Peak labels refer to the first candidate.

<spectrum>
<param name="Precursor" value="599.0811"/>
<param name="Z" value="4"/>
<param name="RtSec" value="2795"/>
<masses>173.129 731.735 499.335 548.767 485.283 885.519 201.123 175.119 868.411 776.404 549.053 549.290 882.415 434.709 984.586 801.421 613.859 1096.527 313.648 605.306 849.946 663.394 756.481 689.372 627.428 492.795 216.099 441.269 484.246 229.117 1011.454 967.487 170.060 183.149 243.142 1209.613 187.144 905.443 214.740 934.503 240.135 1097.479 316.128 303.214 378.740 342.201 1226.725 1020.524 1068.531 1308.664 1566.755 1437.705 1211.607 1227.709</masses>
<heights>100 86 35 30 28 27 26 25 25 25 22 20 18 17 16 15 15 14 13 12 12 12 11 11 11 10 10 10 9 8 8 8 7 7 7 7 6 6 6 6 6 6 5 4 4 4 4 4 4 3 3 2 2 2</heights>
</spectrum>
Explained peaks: {"y1": 175.119, "y2": 303.214, "y4": 499.335, "y5": 627.428, "y6^2+": 378.740, "y7": 885.519, "y8": 984.586, "y8^2+": 492.795, "y10^2+": 613.859, "y11^2+": 663.394, "y18^3+": 731.735, "y18^4+": 549.053, "b2": 201.123, "b9": 1068.531, "a2": 173.129, "int. DL": 229.117, "int. LEV": 342.201, "int. VELV": 441.269}
Best candidate: SLPQREDLEVELVEEKPVKR (confidence 99%)
Bond coverage: 10 of 19; Organism: Mus musculus; Measured neutral mass: 2392.295 Da; Residues whose order the peaks leave open: S1-L2, P3-E9, E11-L12, P17-V18

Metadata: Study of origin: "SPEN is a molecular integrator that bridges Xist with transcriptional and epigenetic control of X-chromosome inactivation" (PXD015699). The biological material was derived from Mus musculus. Sample details: material: nuclear extract; extract: GFP-trap immunoprecipitate. Protease used: trypsin. The peptide ions were fragmented by HCD; the mass spectrometer was Q Exactive HF-X.